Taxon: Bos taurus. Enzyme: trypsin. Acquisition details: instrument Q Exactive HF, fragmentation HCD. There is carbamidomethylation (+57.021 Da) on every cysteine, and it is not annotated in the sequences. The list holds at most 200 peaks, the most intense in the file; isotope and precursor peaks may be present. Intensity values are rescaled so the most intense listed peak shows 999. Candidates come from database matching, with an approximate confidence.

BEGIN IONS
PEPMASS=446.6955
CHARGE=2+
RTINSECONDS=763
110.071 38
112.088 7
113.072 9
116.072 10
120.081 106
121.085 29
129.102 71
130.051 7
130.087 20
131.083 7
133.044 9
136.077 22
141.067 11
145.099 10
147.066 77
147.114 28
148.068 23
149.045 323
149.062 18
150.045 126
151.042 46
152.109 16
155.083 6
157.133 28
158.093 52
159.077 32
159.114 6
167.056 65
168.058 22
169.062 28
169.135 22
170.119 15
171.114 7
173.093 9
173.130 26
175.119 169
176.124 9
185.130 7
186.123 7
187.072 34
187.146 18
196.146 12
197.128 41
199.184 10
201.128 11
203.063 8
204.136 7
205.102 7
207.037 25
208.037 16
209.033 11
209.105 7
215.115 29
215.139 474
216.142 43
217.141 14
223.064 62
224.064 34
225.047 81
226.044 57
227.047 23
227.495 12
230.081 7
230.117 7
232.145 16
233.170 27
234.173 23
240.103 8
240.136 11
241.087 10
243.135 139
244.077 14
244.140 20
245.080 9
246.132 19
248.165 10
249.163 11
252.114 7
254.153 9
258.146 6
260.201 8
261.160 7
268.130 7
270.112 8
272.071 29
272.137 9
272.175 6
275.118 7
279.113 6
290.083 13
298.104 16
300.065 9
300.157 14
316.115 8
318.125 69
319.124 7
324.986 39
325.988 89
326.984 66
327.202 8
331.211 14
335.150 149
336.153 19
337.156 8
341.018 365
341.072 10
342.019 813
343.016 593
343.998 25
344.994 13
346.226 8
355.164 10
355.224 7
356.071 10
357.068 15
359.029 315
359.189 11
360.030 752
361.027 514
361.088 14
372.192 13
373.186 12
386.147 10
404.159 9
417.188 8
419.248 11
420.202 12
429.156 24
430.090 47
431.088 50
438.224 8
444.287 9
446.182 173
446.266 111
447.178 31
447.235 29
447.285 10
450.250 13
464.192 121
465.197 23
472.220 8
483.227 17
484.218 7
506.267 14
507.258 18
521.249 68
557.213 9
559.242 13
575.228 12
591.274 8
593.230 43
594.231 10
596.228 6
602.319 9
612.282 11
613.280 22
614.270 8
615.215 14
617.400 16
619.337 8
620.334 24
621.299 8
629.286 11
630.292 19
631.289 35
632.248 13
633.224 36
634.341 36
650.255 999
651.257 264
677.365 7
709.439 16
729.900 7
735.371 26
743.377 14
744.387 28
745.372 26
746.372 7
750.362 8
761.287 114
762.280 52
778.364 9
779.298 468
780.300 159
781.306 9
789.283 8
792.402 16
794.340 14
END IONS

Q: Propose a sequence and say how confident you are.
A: LEDEACR
Confidence in the match: probable
Alternative assignments: none close

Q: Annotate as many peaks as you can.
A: y1 = 175.119, y2 = 335.150, y5 = 650.255, y6 = 779.298, b2 = 243.135, y1-17 = 158.093, y2-17 = 318.125, y5-18 = 632.248, y6-18 = 761.287, y6-17 = 762.280, a2 = 215.139, internal-DEA-18 = 298.104, internal-DEA = 316.115, Imm-R-17 = 112.088, Imm-C(cam) = 133.044, y1 isotope = 176.124, a2 isotope = 216.142, b2 isotope = 244.140, y2 isotope = 336.153, y2 2nd isotope = 337.156, y5 isotope = 651.257, y6 isotope = 780.300, y6 2nd isotope = 781.306

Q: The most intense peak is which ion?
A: m/z 650.255 is labelled y5, which refers to the last 5 residues (DEACR), charge 1+.

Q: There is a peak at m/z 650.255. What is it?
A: The ion y5 gives the peak at m/z 650.255; it corresponds to the last 5 residues (DEACR), charge 1+.